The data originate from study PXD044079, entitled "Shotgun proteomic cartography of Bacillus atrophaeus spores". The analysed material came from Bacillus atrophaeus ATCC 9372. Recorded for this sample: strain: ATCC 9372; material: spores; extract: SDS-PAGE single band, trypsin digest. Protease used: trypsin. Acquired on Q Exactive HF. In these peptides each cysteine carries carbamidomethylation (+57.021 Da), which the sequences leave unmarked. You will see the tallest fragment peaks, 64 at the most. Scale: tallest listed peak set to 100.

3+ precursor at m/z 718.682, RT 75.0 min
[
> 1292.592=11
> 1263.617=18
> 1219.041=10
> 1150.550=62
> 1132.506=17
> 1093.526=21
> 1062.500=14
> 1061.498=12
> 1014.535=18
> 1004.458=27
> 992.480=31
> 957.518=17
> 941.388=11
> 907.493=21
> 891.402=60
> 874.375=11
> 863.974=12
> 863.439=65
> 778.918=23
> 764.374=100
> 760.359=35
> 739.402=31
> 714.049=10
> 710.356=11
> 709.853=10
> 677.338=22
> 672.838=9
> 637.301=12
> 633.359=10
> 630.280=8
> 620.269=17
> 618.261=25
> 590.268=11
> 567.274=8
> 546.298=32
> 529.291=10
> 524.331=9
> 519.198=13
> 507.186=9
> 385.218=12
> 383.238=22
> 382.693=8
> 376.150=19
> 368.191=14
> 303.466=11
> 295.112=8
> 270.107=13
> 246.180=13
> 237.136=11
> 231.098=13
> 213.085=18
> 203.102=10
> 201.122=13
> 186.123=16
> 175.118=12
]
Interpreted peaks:
- 246.180: y2+
- 383.238: y3+
- 546.298: y4+
- 677.338: y5+
- 764.374: y6+
- 382.693: y6++
- 863.439: y7+
- 992.480: y8+
- 1093.526: y9+
- 1150.550: y10+
- 1263.617: y11+
- 186.123: b2+
- 385.218: b4+
- 760.359: b7+
- 891.402: b8+
- 1061.498: b10+
- 1004.458: b18++
- 567.274: y10-NH3++
- 368.191: b4-NH3+
- 874.375: b8-NH3+
- 637.301: b12-H2O++
- 203.102: int. TE-CO
- 213.085: int. PD
- 231.098: int. TE
- 295.112: int. YM
- 376.150: int. PDY
- 507.186: int. PDYM
- 519.198: int. SMYH
- 620.269: int. PDYML
- 1062.500: b10+ M+1
Best match: GKAQPDYMLGTEVSMYHVK 0.99
Modified residues: none
Explained intensity: 68%
Measured neutral mass: 2153.024 Da
Order not shown by the fragments: G1-K2, A3-Q4, P5-Y7